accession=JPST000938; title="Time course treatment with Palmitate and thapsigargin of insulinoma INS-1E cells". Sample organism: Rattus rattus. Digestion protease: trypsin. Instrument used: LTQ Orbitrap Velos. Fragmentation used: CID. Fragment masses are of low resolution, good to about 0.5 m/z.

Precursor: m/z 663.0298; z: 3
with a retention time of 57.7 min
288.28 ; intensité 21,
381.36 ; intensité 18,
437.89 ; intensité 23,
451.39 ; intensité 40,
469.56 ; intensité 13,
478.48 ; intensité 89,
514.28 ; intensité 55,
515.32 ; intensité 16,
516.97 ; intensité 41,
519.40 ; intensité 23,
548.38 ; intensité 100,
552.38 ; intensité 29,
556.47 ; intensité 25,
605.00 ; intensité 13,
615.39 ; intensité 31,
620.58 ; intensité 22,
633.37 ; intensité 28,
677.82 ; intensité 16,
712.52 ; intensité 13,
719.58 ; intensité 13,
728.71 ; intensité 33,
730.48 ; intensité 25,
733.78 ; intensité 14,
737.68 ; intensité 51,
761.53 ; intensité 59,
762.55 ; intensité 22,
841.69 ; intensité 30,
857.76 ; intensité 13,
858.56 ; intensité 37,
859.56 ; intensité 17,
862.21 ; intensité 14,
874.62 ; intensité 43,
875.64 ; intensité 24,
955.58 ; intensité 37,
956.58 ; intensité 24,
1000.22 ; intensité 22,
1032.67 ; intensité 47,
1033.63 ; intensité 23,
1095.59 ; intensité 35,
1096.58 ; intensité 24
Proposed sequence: [+304.2054]-TLNQLGTPQDTPELR
P(correct): 99%
Mods: an iTRAQ 8-plex tag on the N-terminus
Calculated mass: 1986.0689 Da
Protein match: Syntaxin-7 (Stx7, O70257)
Order not shown by the fragments: T1-L2, G6-T7, P12-E13, L14-R15
Peak annotations: y2 = 288.28, b4++ = 381.36, b5++ = 437.89, y8++ = 478.48, y4 = 514.28, y4 13C = 515.32, b7++ = 516.97, b2 = 519.40, b8-H2O++ = 556.47, y11-H2O++ = 605.00, y5 = 615.39, b9-H2O++ = 620.58, b3 = 633.37, y12++ or b10-H2O++ = 677.82, y6-H2O = 712.52, b11-H2O++ = 728.71, y6 = 730.48, b11++ = 737.68, b4 = 761.53, b4 13C = 762.55, b13-H2O++ = 841.69, y7 = 858.56, y7 13C = 859.56, b5 = 874.62, b5 13C = 875.64, y8 = 955.58, y8 13C = 956.58, b7 = 1032.67, b7 13C = 1033.63